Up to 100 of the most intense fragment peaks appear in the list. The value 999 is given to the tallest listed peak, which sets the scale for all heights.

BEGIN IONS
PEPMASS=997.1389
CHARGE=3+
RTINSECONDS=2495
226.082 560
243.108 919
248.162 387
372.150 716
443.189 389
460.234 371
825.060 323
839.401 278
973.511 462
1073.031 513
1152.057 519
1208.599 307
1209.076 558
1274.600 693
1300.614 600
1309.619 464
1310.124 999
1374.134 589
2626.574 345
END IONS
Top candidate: NQEAMNSAVLTSDEKAPDDQKEKPDTK (prob. 0.90)
Elemental formula: C122H201N35O50S | Theoretical neutral mass: 2988.3982 Da | Cleavages seen: 7 of 26 | Organism: Bacillus atrophaeus | Measured neutral mass: 2988.395 Da
Assignments: y24^2+ isotope = 1310.124 | b2 = 243.108 | b3 = 372.150 | y11 = 1300.614 | y25^2+ = 1374.134 | b2-NH3 = 226.082 | y24^2+ = 1309.619 | b4 = 443.189 | y2 = 248.162 | y4 = 460.234 | y22^2+ = 1208.599

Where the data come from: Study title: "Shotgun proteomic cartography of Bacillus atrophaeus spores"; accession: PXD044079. Biological source: Bacillus atrophaeus ATCC 9372. Spore proteins briefly migrated on SDS-PAGE, excised as a single band, trypsin digested, and analysed by LC-MS/MS on a Q Exactive HF. Sample conditions: strain: ATCC 9372; material: spores; extract: SDS-PAGE single band, trypsin digest. The peptides result from digestion with trypsin. Spectra from Q Exactive HF.